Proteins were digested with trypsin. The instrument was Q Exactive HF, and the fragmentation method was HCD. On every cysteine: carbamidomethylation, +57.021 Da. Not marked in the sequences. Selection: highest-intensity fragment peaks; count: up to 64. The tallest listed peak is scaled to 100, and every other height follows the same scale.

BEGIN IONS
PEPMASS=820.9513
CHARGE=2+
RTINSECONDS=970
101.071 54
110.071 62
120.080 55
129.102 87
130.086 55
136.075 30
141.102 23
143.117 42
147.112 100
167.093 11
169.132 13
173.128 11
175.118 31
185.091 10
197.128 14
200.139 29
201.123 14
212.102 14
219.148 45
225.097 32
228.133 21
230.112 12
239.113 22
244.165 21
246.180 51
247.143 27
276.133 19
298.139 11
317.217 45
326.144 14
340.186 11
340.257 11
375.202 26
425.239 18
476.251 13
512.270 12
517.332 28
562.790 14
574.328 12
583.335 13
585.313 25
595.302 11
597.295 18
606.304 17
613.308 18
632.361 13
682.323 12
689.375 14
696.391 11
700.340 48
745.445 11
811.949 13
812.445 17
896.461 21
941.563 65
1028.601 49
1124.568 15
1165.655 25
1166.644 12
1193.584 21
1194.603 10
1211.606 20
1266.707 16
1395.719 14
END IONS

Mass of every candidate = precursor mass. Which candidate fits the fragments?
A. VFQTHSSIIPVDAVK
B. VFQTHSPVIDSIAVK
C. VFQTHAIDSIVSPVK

Choice B, VFQTHSPVIDSIAVK.

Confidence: confident
Explained peaks: y1 (147.112), y2 (246.180), y3 (317.217), y5 (517.332), y6 (632.361), y7 (745.445), y9 (941.563), y10 (1028.601), y11 (1165.655), y11++ (583.335), y12 (1266.707), b2 (247.143), b3 (375.202), b4 (476.251), b5 (613.308), b6 (700.340), b8 (896.461), b10 (1124.568), b10++ (562.790), b11 (1211.606), b11++ (606.304), b13 (1395.719), y1-H2O (129.102), y1-NH3 (130.086), y11-H2O++ (574.328), b5-H2O (595.302), b6-H2O (682.323), b11-H2O (1193.584), b11-H2O++ (597.295), a2 (219.148), a5 (585.313), parent-H2O++ (811.949), parent-NH3++ (812.445), int(PV-CO) (169.132), int(SI-CO) (173.128), int(SP) (185.091), int(PV) (197.128), int(SI) (201.123), int(QT-H2O) (212.102), int(HS) (225.097), int(QT) (230.112), int(TH) (239.113), int(FQ) (276.133), int(THS) (326.144), int(PVID) (425.239), int(PVIDS) (512.270), imm Q (101.071), imm H (110.071), imm F (120.080)